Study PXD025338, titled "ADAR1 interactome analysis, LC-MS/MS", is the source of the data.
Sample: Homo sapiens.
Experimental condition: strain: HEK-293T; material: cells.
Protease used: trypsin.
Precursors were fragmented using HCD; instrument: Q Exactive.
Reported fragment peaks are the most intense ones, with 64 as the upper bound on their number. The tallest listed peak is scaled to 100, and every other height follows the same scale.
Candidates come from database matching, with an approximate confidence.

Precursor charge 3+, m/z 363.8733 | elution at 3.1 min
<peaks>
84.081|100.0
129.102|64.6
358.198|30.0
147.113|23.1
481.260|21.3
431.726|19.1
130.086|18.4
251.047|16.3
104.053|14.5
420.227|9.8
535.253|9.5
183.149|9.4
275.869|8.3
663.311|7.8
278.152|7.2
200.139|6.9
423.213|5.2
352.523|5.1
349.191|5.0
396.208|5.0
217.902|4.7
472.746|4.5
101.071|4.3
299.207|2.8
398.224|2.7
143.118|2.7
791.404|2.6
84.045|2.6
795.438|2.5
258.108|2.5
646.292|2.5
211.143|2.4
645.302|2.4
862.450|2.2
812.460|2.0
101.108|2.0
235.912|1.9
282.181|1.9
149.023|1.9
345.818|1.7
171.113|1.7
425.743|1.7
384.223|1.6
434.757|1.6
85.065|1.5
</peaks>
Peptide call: KVAKQDAAMK
Confidence: 99%
Precursor mass error: -2.9 ppm
Source protein: Double-stranded RNA-specific adenosine deaminase (ADAR, P55265)
Residues: 555-564
Taxon: Homo sapiens
Residues the ladder does not order: none
Explained peaks: 84.05 = Imm-Q-NH3, 84.08 = Imm-K-NH3, 101.07 = Imm-Q, 101.11 = a1, 104.05 = Imm-M, 129.10 = y1-H2O, 130.09 = y1-NH3, 143.12 = internal-VA-CO, 147.11 = y1, 171.11 = internal-VA, 200.14 = internal-AK, 211.14 = b2-NH3, 258.11 = internal-DAA, 278.15 = y2, 282.18 = b3-NH3, 299.21 = b3, 349.19 = y3, 358.20 = p-NH3+++, 396.21 = y7++, 398.22 = b8-NH3++, 420.23 = y4, 423.21 = y8-NH3++, 431.73 = y8++, 472.75 = y9-NH3++, 481.26 = y9++, 535.25 = y5, 645.30 = y6-H2O, 646.29 = y6-NH3, 663.31 = y6, 791.40 = y7, 795.44 = b8-NH3, 812.46 = b8, 862.45 = y8